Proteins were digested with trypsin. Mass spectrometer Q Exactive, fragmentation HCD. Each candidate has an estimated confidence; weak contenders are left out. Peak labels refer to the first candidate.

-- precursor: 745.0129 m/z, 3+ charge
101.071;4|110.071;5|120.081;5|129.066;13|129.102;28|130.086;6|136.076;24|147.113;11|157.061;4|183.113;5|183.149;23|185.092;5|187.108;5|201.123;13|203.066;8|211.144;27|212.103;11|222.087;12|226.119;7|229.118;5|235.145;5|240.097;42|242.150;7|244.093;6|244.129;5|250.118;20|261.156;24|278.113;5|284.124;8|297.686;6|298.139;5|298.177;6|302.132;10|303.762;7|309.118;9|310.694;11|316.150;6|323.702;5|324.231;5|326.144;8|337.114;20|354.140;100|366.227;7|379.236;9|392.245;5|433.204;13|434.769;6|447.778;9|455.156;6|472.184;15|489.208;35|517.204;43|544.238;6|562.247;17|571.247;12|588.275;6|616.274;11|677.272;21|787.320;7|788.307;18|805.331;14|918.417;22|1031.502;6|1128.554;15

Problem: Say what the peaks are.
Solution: 147.113 is y1+; 261.156 is y2+; 433.204 is y4+; 562.247 is y5+; 677.272 is y6+; 805.331 is y7+; 918.417 is y8+; 1031.502 is y9+; 1128.554 is y10+; 240.097 is b2+; 354.140 is b3+; 517.204 is b4+; 616.274 is b5+; 129.102 is y1-H2O+; 130.086 is y1-NH3+; 244.129 is y2-NH3+; 544.238 is y5-H2O+; 787.320 is y7-H2O+; 788.307 is y7-NH3+; 222.087 is b2-H2O+; 337.114 is b3-NH3+; 212.103 is a2+; 326.144 is a3+; 489.208 is a4+; 588.275 is a5+; 183.113 is internal IS-H2O; 183.149 is internal PL-CO; 185.092 is internal SP; 187.108 is internal VS; 201.123 is internal IS; 203.066 is internal SD; 211.144 is internal PL; 229.118 is internal DI; 242.150 is internal IQ; 244.093 is internal QD; 250.118 is internal NY-CO; 278.113 is internal NY; 298.139 is internal SDI-H2O; 298.177 is internal SPL; 316.150 is internal SDI; 324.231 is internal PLI; 101.071 is imm Q; 136.076 is imm Y

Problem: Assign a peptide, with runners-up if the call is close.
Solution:
1) (-17.03)-QQNYVSDISSPLIQDEGDNK	0.99

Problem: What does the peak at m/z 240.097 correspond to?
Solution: The peak at m/z 240.097 comes from b2+, that is, the first 2 residues (QQ), charge 1+.